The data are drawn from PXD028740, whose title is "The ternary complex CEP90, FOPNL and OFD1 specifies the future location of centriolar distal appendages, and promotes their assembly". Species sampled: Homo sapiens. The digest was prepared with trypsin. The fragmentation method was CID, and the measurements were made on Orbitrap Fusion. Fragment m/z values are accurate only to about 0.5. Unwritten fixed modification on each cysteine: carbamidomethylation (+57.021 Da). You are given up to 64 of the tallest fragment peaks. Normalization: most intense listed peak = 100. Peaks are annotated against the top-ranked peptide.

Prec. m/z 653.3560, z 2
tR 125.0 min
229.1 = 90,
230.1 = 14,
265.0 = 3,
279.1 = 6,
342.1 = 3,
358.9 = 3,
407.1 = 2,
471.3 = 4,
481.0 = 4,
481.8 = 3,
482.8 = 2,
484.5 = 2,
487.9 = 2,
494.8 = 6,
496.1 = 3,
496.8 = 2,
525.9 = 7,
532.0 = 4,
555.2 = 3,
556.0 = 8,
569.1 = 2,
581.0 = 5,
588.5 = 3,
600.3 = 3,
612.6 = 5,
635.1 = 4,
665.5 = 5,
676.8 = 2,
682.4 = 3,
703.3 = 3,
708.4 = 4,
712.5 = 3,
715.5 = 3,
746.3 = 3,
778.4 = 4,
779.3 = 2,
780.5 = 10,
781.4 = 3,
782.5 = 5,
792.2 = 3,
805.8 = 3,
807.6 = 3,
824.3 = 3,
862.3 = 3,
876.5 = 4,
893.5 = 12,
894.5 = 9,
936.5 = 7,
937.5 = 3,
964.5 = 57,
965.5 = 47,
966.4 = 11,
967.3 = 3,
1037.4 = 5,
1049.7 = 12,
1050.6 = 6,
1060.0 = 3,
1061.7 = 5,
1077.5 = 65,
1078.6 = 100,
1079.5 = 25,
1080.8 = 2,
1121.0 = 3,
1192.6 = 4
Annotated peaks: 229.1: y_2 | 665.5: b_6 | 778.4: y_7 | 779.3: y_7 13C | 780.5: b_7 | 781.4: b_7 13C | 893.5: y_8 or b_8 | 936.5: a_9 | 964.5: b_9 | 1049.7: a_10 | 1077.5: b_10
Top candidate: DALLDHDLALPL (confidence 0.95)
Mods: none
Chemical formula: C59H96N14O19
Backbone bonds with an ion: 5 of 11
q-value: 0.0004
Source protein: THO complex subunit 2 (THOC2, Q8NI27)
Protein positions: 731-742
Measured neutral mass: 1304.697 Da
Peptide ends: one end was not made by the enzyme